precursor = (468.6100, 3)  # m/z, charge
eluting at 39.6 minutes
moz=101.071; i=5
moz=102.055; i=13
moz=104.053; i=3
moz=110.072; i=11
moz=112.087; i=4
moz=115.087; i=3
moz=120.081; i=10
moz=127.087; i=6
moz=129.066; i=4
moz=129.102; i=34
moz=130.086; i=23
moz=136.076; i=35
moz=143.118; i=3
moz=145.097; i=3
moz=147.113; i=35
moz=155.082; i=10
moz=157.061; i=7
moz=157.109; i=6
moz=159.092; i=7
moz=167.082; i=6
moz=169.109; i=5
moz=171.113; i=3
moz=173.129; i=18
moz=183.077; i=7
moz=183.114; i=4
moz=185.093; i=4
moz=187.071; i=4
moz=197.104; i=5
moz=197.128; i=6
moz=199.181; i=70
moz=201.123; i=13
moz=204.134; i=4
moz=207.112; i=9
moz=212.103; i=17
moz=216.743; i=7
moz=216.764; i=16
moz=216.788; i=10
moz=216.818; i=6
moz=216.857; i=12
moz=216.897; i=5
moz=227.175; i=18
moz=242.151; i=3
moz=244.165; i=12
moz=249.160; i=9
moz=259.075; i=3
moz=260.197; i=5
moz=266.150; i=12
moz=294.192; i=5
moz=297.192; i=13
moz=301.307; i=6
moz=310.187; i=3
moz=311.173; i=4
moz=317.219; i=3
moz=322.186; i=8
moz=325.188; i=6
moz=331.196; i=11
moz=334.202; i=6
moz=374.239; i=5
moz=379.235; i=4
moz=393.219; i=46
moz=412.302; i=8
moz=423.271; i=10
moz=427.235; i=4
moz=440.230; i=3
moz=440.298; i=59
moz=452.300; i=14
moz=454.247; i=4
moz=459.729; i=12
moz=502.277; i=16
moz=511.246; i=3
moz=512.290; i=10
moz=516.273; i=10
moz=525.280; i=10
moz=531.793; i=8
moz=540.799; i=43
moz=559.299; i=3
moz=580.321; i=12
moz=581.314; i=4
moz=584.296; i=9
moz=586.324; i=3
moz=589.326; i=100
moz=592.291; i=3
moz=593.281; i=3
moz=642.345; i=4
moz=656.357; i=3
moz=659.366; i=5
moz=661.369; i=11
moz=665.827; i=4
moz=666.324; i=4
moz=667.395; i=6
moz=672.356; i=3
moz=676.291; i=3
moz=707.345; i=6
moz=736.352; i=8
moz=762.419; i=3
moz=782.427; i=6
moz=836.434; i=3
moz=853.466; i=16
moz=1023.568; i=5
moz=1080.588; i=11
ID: IIPGGIADRHGGLK
P(correct): 0.99
Alternative assignments: none
Molecular formula: C62H106N20O17
Monoisotopic mass: 1402.8045 Da
Error: +2.6 ppm
Explained intensity: 47%
Bond coverage: 10 of 13
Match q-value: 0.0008
Protein's organism: Mus musculus
Precursor neutral mass: 1402.808 Da
Order taken from the database: G5-I6, R9-H10
Peak labels: {"y1": 147.11, "y2": 260.20, "y3": 317.22, "y4": 374.24, "y6": 667.40, "y6++": 334.20, "y7": 782.43, "y8": 853.47, "y8++": 427.24, "y10": 1023.57, "y10++": 512.29, "y11": 1080.59, "y11++": 540.80, "y12++": 589.33, "y12+++": 393.22, "b2": 227.18, "y1-H2O": 129.10, "y1-NH3": 130.09, "y8-NH3": 836.43, "y11-H2O++": 531.79, "y12-H2O++": 580.32, "a2": 199.18, "internal PGG": 212.10, "internal GIA": 242.15, "internal IPGG": 325.19, "H immonium": 110.07, "R-NH3 immonium": 112.09}

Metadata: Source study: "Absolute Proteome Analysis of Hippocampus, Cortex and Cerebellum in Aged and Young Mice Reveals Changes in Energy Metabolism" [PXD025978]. Material from Mus musculus was analysed. Sample details: strain: C57BL/10J; extract: SDS lysate, MED FASP LysC and trypsin digest. Enzyme: trypsin. Tandem mass spectra were obtained on Q Exactive HF by means of HCD fragmentation.